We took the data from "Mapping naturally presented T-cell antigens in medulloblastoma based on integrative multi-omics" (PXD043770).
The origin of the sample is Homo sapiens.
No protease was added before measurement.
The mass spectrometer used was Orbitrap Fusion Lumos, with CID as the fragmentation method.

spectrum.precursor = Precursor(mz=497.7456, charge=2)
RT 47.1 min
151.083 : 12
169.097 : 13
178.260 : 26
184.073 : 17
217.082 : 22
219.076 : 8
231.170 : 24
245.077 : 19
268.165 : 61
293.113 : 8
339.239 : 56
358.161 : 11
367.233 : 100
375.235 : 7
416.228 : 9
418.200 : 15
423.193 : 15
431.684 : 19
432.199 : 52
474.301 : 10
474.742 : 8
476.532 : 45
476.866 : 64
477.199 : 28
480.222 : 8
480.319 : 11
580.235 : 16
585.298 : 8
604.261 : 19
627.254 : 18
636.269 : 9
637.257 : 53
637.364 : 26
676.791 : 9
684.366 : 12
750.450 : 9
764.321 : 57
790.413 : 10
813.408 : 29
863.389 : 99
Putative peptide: SEVQLQQY, possible, 40% or LSGNNVVEY, unlikely, 25% or something unlisted, unlikely, 35%
More than one peptide fits the precursor and some of the fragments.
Precursor neutral mass: 993.477 Da
Explained peaks, taking the likeliest candidate:
813.408: b7
217.082: b2
293.113: y2-NH3